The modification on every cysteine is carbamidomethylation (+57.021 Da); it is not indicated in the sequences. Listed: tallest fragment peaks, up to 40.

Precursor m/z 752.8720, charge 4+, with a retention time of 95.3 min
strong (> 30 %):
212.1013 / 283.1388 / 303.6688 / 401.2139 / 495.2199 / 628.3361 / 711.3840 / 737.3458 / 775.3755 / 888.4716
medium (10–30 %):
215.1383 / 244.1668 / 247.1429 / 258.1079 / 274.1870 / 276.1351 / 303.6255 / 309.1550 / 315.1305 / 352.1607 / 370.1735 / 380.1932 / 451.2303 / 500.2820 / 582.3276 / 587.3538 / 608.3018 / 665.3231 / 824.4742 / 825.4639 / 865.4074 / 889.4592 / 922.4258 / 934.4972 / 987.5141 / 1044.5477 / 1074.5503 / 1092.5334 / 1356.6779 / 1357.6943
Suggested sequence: VAPPNADLEQGFQEGVPNASVIM(+15.99)QVPER [fairly confident]
Chemical formula: C130H206N36O44S; Monoisotopic mass: 3007.4709 Da; Intensity explained: 52%; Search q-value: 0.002; Protein: Mitochondrial fission factor (MFF, Q9GZY8); Residues: 55-82
Matched peaks: 283.1388 -> internal PNA; 309.1550 -> internal PPN; 315.1305 -> internal EQG; 370.1735 -> internal PNAS; 380.1932 -> internal APPN; 401.2139 -> y3+; 495.2199 -> internal PPNAD; 500.2820 -> y4+; 582.3276 -> internal PNASVI; 608.3018 -> internal PPNADL; 628.3361 -> y5+; 665.3231 -> b7+; 775.3755 -> y6+; 888.4716 -> y7+; 987.5141 -> y8+; 1074.5503 -> y9+; 1092.5334 -> b11+; 1356.6779 -> y12+

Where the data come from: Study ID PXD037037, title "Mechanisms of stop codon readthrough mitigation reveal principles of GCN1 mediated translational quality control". The study covers Caenorhabditis elegans and Homo sapiens. The study examines how metazoan cells clear proteins made by stop codon readthrough into the 3′UTR, involving the BAG6 chaperone complex and the ribosome collision sensor GCN1. Proteomics covers affinity pull-downs (GFP-Trap interactome and mRNA pull-down of a YFP reporter) from C. elegans and samples from human HEK293 cells. The sample was digested using trypsin. Instrument: Q Exactive HF (fragmentation by HCD).